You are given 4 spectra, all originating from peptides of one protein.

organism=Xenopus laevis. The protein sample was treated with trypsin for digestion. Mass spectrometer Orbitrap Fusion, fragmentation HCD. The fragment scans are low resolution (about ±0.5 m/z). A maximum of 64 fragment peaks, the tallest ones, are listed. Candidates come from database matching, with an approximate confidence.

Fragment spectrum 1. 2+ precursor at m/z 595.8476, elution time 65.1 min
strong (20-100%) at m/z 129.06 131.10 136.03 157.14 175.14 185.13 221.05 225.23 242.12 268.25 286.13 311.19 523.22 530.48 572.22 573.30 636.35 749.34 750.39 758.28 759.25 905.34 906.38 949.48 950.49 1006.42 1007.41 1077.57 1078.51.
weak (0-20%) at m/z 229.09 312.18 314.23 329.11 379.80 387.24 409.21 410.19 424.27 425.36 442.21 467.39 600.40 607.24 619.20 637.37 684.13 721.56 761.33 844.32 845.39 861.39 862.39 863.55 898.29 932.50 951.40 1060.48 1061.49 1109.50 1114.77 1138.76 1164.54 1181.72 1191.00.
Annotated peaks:
ion	m/z
y1-H2O	157.14
y1	175.14
b2-NH3	225.23
b2	242.12
b3-H2O	311.19
b3	329.11
b4-H2O	424.27
b4	442.21
y4	523.22
y5	636.35
y5 M+1	637.37
y6	749.34
y6 M+1	750.39
y7	862.39
y7 M+1	863.55
y8-NH3	932.50
y8	949.48
y9-NH3	1060.48
y9	1077.57
Leading candidate: LQSIILSFNR - 99%

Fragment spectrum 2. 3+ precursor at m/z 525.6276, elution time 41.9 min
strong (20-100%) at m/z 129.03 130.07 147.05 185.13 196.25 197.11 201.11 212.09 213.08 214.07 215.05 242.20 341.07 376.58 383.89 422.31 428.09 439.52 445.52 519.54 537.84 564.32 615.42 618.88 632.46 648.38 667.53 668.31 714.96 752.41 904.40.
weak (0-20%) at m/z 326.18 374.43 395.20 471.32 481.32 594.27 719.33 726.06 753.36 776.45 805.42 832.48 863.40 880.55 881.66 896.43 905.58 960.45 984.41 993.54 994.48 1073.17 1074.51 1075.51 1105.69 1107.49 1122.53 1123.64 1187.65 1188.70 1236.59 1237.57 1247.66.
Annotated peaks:
ion	m/z
y1-H2O	129.03
y1	147.05
a2	214.07
b2 or y2-H2O	242.20
y3	374.43
y6^2	376.58
y11^3	445.52
b5-H2O	564.32
y5	615.42
y10^2	618.88
y11^2	667.53
b12^2 or y12-H2O^2	714.96
y6	752.41
y6 M+1	753.36
b7-H2O	805.42
y7	880.55
b8	960.45
y8	993.54
y9-NH3	1105.69
y9	1122.53
y9 M+1	1123.64
y10	1236.59
y10 M+1	1237.57
Leading candidate: QLPNELQHLQNLK - 99%

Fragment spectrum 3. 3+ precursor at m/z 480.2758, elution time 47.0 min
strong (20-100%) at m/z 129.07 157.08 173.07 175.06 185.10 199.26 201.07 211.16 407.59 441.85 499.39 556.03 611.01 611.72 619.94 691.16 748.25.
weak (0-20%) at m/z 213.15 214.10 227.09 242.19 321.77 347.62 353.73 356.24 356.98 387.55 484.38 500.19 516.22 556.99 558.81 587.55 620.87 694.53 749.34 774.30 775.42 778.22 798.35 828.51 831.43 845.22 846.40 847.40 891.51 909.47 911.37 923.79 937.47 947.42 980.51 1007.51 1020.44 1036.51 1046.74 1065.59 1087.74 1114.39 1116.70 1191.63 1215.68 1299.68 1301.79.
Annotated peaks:
ion	m/z
y1-H2O	157.08
a2	173.07
y1	175.06
b2	201.07
y6^2	356.24
y8^2	441.85
y4-NH3	484.38
y9^2	499.39
y10^2	556.03
y11-H2O^2	611.01
y11^2	619.94
y9-NH3	980.51
Leading candidate: SLQLDGNPLRGIR - 99%

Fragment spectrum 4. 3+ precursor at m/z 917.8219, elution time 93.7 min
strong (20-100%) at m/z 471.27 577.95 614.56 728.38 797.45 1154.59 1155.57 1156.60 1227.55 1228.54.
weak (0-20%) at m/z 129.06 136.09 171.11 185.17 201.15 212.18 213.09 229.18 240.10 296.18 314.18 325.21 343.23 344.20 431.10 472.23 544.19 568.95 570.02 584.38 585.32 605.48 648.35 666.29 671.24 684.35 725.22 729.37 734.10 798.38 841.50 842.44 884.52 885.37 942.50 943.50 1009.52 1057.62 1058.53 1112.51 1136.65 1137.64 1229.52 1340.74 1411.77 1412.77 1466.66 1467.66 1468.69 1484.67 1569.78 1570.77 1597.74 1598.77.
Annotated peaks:
ion	m/z
y1-H2O	129.06
b2	171.11
y4	471.27
y4 M+1	472.23
y11^2	577.95
y5	584.38
b11^2	614.56
b6-H2O	666.29
y6 or b12^2	671.24
b6	684.35
y7	728.38
y7 M+1	729.37
b14-H2O^2	734.10
b7	797.45
b7 M+1	798.38
y8	841.50
b8	884.52
b8 M+1	885.37
y9	942.50
y9 M+1	943.50
y10	1057.62
y10 M+1	1058.53
b10	1112.51
y11-H2O	1136.65
y11	1154.59
y11 M+1	1155.57
b11	1227.55
b11 M+1	1228.54
b12	1340.74
y14	1411.77
y14 M+1	1412.77
b14-H2O	1466.66
b14-H2O M+1	1467.66
b14	1484.67
a15	1569.78
b15	1597.74
Leading candidate: GLERLDLSNNDIGSLPDTLGSLPNLK - 99%

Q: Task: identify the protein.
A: Leucine-rich repeat-containing protein 40 (lrrc40, Q6GPJ5).

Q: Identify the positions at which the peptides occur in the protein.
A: QLPNELQHLQNLK (142-154), GLERLDLSNNDIGSLPDTLGSLPNLK (313-338), SLQLDGNPLRGIR (339-351), LQSIILSFNR (500-509).

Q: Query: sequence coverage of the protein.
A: They account for 62 of the protein's 605 residues (10%).